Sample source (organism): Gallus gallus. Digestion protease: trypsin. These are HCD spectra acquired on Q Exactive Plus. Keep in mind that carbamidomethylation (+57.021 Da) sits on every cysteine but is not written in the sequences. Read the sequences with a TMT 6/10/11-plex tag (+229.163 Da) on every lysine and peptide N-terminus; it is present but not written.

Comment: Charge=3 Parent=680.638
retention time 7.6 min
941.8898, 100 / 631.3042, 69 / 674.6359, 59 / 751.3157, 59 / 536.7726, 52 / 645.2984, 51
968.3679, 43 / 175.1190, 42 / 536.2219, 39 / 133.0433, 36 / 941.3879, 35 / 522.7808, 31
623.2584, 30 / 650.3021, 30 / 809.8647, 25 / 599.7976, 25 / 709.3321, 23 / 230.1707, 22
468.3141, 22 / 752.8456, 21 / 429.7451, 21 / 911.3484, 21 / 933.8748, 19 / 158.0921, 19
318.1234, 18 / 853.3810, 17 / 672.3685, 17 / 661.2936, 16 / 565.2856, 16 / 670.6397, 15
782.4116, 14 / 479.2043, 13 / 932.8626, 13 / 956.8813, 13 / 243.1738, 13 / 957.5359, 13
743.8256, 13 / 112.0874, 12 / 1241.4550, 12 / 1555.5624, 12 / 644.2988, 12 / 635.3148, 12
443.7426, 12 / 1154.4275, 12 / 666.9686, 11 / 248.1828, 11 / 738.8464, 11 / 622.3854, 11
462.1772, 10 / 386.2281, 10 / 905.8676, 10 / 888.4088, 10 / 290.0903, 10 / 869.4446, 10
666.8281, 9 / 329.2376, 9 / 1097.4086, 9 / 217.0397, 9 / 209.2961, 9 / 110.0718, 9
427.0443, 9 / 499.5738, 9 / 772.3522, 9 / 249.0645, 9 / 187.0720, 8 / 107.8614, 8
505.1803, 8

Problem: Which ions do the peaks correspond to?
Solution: 175.1190 is y1 +R, 479.2043 is y4 +GSC, 536.2219 is y5 +G, 623.2584 is y6 +S, 751.3157 is y8 +AG, 911.3484 is y9 +C, 968.3679 is y10 +G, 1097.4086 is y11 +E, 1154.4275 is y12 +G, 1241.4550 is y13 +S, 1555.5624 is y16 +PGC, 329.2376 is b1 +V, 243.1738 is b2^2 +R, 443.7426 is b6^2, 536.7726 is b8^2 +GE, 565.2856 is b9^2 +G, 645.2984 is b10^2 +C, 709.3321 is b12^2 +AG, 752.8456 is b13^2 +S, 809.8647 is b15^2 +GG, 853.3810 is b16^2 +S, 158.0921 is y1-17, 318.1234 is y2-17, 462.1772 is y4-17, 468.3141 is b2-17, 622.3854 is b4-17, 782.4116 is b5-17, 869.4446 is b6-17, 772.3522 is b14-18^2, 674.6359 is precursor-18^3, 187.0720 is int. GE, 112.0874 is imm(R-17), 133.0433 is imm(C(cam)), 230.1707 is tag ion

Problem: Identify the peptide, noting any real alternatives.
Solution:
1. VRPGCSGEGCAGSGGSCR: 99%

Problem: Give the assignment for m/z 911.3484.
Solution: Identity of m/z 911.3484: y9 - the last 9 residues (CAGSGGSCR), charge 1+.

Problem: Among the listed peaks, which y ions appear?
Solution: y1, y4, y5, y6, y8, y9, y10, y11, y12, y13 and y16.